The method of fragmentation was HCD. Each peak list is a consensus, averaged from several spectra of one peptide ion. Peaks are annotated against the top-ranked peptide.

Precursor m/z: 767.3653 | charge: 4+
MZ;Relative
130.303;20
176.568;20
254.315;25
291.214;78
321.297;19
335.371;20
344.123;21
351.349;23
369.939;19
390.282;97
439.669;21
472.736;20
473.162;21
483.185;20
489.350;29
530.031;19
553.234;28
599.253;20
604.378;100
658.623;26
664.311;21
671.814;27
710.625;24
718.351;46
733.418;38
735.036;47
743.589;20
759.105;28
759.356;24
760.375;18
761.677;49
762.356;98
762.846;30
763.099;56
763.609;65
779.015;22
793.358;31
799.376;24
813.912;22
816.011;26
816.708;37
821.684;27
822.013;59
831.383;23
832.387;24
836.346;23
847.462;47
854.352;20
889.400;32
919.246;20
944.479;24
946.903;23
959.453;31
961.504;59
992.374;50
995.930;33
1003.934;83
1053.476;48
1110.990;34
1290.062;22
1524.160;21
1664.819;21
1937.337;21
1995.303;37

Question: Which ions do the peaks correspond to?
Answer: 291.214 -> y1 | 390.282 -> y2 | 489.350 -> y3 | 604.378 -> y4 | 733.418 -> y5 | 847.462 -> y6 | 961.504 -> y7 | 992.374 -> b9 | 832.387 -> b14²⁺ | 889.400 -> b15²⁺ | 1003.934 -> b17²⁺ | 1053.476 -> b18²⁺ | 944.479 -> y7-NH3 | 763.099 -> precursor-NH3⁴⁺ | 344.123 -> internal DNN | 473.162 -> internal NNED

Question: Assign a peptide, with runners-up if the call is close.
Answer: (itraq4)-SGAC(cam)DDGANIGK(itraq4)DNNNDVNNEDVVK(itraq4)
Match probability: 99%
Alternative assignments: n/a